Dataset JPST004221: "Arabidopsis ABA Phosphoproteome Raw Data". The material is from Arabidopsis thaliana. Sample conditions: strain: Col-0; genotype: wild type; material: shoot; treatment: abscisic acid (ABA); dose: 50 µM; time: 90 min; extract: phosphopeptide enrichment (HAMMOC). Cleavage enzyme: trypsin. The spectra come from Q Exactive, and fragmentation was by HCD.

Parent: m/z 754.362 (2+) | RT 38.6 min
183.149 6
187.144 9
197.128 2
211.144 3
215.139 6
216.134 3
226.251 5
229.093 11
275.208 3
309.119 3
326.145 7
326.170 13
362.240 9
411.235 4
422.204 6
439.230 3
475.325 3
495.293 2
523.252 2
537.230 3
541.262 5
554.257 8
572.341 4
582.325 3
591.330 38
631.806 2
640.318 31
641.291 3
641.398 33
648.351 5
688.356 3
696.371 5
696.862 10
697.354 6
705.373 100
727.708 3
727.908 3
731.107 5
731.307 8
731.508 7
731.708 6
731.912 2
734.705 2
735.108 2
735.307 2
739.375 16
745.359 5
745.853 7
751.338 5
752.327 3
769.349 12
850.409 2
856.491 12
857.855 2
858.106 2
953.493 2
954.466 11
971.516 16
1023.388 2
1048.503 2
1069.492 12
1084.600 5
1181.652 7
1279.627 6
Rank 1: GGNPLDSQPS[Phospho]ISKK (secure)
Elemental formula: C60H103N18O25P; Calculated mass: 1506.7079 Da; Matched intensity: 80%; Backbone bonds with an ion: 9 of 13; Precursor neutral mass: 1506.709 Da
Annotated peaks:
183.149 6 internal PL-28
187.144 9 unassigned
197.128 2 unassigned
211.144 3 internal PL
215.139 6 unassigned
216.134 3 internal SK
226.251 5 unassigned
229.093 11 b3
275.208 3 y2
309.119 3 b4-17
326.145 7 b4
326.170 13 internal PLD
362.240 9 y3
411.235 4 a5
422.204 6 b5-17
439.230 3 b5
475.325 3 y4
495.293 2 unassigned
523.252 2 unassigned
537.230 3 b6-17
541.262 5 internal PLDSQ
554.257 8 b6
572.341 4 unassigned
582.325 3 unassigned
591.330 38 y11-98^2
631.806 2 y11-17^2
640.318 31 y11^2
641.291 3 b7
641.398 33 y6-98
648.351 5 y12-98^2
688.356 3 unassigned
696.371 5 unassigned
696.862 10 unassigned
697.354 6 unassigned
705.373 100 prec-98^2
727.708 3 unassigned
727.908 3 unassigned
731.107 5 unassigned
731.307 8 unassigned
731.508 7 unassigned
731.708 6 unassigned
731.912 2 unassigned
734.705 2 unassigned
735.108 2 unassigned
735.307 2 unassigned
739.375 16 y6
745.359 5 prec-18^2
745.853 7 prec-17^2
751.338 5 b8-18
752.327 3 b8-17
769.349 12 b8
850.409 2 y7-17
856.491 12 y8-98
857.855 2 unassigned
858.106 2 unassigned
953.493 2 unassigned
954.466 11 y8
971.516 16 y9-98
1023.388 2 unassigned
1048.503 2 b11-98
1069.492 12 y9
1084.600 5 y10-98
1181.652 7 y11-98
1279.627 6 y11